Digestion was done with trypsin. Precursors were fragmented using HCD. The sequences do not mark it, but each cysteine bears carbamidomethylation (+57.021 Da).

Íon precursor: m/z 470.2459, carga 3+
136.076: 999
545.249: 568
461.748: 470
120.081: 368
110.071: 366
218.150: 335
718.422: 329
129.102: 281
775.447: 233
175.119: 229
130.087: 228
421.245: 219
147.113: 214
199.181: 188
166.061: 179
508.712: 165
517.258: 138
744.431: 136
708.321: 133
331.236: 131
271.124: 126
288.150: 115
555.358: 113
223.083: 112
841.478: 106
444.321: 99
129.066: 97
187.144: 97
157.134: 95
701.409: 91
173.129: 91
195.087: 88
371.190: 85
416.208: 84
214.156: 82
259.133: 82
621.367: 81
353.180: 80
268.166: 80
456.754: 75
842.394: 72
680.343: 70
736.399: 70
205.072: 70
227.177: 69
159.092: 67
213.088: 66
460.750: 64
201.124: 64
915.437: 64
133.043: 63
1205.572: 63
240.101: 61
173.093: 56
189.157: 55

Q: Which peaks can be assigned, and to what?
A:
147.113 y1
218.150 y2
331.236 y3
444.321 y4
701.409 y6
288.150 b2
416.208 b3
545.249 b4
708.321 b5
129.102 y1-H2O
130.087 y1-NH3
201.124 y2-NH3
555.358 y5-NH3
271.124 b2-NH3
517.258 a4
136.076 immonium Y

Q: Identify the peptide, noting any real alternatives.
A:
1. MRQEYEQLIAK, 0.99

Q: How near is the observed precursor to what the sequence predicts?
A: The calculated m/z is 470.2466, so the error is -1.5 ppm.

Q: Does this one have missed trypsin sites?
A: The chain stayed uncut after R2, which makes 1.